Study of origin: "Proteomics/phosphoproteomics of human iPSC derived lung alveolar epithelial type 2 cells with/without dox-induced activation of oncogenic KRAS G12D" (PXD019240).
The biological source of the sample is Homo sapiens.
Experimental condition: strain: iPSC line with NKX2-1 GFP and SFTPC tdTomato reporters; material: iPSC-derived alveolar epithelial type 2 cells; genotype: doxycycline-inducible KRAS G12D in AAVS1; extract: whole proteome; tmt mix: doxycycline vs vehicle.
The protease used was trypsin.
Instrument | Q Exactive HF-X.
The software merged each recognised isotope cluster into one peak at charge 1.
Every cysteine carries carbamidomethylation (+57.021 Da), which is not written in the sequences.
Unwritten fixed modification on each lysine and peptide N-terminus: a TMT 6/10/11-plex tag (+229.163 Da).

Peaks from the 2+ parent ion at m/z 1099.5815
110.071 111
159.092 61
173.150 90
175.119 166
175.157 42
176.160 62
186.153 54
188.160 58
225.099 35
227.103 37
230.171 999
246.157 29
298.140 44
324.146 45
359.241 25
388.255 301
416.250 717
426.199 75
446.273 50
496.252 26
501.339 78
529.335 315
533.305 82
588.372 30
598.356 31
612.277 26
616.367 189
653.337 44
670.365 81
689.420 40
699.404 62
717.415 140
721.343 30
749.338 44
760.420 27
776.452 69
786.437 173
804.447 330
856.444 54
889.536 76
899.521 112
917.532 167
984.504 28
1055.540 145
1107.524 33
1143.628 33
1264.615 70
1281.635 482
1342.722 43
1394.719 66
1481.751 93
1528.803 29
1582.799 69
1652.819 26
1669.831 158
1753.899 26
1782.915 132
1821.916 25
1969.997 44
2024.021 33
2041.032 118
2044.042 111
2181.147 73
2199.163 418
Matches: {"WLSTSIPEAQWHSSLAR": "99%"}
Mods: only the fixed ones | Calculated mass: 2197.1483 Da | Explained intensity: 83% | Bond coverage: 15 of 16 | Source protein: Fatty acid synthase (FASN, P49327) | Position in protein: 712-728 | Protein's organism: Homo sapiens | Stretches of unproven order: P7-E8
What each peak is: 230.17 tag ion, 416.25 b1, 1281.64 y11, 804.45 b5, 529.34 b2, 388.26 a1, 616.37 b3, 786.44 b5-H2O, 917.53 b6, 175.12 y1, 1669.83 y15, 1055.54 y9, 717.42 b4, 1782.92 y16, 899.52 b6-H2O, 110.07 imm(H), 1481.75 y13, 533.31 y5, 670.37 y6, 501.34 a2, 889.54 a6, 426.20 internal PEAQ, 1264.62 y11-NH3, 1582.80 y14, 776.45 a5, 1394.72 y12, 699.40 b4-H2O, 159.09 imm(W), 856.44 y7, 446.27 y4, 324.15 internal WH, 653.34 y6-NH3, 298.14 internal PEA, 749.34 internal PEAQWH, 1342.72 b10, 689.42 a4, 227.10 internal PE, 225.10 internal HS, 1143.63 b8, 598.36 b3-H2O, 588.37 a3, 246.16 y2, 1528.80 b11, 984.50 y8, 612.28 internal PEAQW, 1652.82 y15-NH3, 359.24 y3, 1821.92 b14-H2O